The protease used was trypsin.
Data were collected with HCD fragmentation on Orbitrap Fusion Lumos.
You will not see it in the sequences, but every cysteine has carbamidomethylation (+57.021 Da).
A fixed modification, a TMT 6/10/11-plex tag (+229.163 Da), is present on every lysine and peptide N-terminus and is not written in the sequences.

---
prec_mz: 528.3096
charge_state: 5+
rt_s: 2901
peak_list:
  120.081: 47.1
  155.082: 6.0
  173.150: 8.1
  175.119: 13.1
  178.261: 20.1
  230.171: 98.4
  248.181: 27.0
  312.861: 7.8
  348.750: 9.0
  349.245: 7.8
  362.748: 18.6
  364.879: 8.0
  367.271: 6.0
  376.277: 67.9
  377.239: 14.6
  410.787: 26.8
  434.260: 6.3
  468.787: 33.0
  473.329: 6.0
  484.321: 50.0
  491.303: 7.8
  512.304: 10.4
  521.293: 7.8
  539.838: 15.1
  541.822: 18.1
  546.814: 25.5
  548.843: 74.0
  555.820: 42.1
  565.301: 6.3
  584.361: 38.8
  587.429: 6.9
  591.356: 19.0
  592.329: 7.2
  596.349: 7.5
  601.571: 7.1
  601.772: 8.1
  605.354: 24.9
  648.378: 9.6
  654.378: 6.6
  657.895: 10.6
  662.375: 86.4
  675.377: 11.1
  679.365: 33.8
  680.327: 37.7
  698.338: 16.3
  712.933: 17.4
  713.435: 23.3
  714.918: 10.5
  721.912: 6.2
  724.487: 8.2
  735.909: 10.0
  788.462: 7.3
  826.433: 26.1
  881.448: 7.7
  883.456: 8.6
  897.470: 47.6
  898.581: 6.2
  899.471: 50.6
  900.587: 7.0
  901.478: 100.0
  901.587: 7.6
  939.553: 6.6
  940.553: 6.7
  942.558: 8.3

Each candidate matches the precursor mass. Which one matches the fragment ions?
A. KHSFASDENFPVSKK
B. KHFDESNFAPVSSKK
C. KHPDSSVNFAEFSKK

Answer: C (KHPDSSVNFAEFSKK). The b and y ions that match come to 6 for A, 6 for B and 18 for C.

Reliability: 0.99
Fragment matches:
  120.081 Imm-F
  230.171 tag ion
  312.861 b4+++
  362.748 b2++
  367.271 y2++
  376.277 y1
  410.787 y3++
  468.787 b4++
  484.321 y4++
  512.304 b5++
  539.838 y5-H2O++
  546.814 b6-H2O++
  548.843 y5++
  555.820 b6++
  584.361 y6++
  587.429 b1
  596.349 b7-H2O++
  605.354 b7++
  657.895 y7++
  662.375 b8++
  714.918 y8++
  724.487 b2
  735.909 b9++